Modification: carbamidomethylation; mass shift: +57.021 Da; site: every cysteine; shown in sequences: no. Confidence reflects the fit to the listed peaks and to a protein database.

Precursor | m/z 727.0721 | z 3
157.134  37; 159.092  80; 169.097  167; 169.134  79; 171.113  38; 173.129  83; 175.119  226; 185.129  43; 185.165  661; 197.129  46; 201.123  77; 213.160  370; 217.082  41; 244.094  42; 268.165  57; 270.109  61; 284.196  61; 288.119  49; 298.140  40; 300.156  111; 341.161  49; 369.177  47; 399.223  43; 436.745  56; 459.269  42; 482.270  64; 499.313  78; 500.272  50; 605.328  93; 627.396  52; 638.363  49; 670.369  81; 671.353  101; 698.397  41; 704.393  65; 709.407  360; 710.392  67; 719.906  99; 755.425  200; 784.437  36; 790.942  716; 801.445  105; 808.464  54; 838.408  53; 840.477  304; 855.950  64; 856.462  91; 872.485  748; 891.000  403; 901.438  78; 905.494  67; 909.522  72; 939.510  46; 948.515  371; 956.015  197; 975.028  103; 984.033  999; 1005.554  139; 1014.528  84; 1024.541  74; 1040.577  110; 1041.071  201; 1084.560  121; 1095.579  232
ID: VLADTVAAVRVPDPAVTVTER
Posterior probability: 0.99
Not ruled out: nothing close
Calculated monoisotopic mass: 2178.2008 Da
Mass error: -2.9 ppm
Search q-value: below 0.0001
Protein: Stress-inducible protein putative adenine nucleotide-binding domain (FRAAL4243, Q0RHY8)
Residues: 62-82
Protein's organism: Frankia alni
Neutral mass: 2178.194 Da
Order not shown by the fragments: R10-V11, P12-D13, P14-A15, T17-E20
Peak assignments:
LA-CO internal 157.134
PA internal 169.097
VP-CO internal 169.134
VA internal 171.113
TV-CO internal 173.129
y1 175.119
LA internal 185.129
a2 185.165
VP internal 197.129
TV internal 201.123
b2 213.160
DT internal 217.082
PAV internal 268.165
ADT-H2O internal 270.109
b3 284.196
ADT internal 288.119
LAD internal 300.156
b4 399.223
y8 2+ 436.745
b5 500.272
y5 605.328
b7 670.369
y6 704.393
y13 2+ 719.906
y14 2+ 755.425
y15 2+ 790.942
b9 840.477
y8 872.485
y17 2+ 891.000
y18-H2O 2+ 939.510
y18 2+ 948.515
y19-H2O 2+ 975.028
y19 2+ 984.033
y20 2+ 1040.577
y20 2+ iso1 1041.071
y10 1084.560

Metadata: Organism of origin: Frankia alni ACN14a. Sample conditions: strain: ACN14a. The protease here was trypsin. The instrument in this experiment was Q Exactive.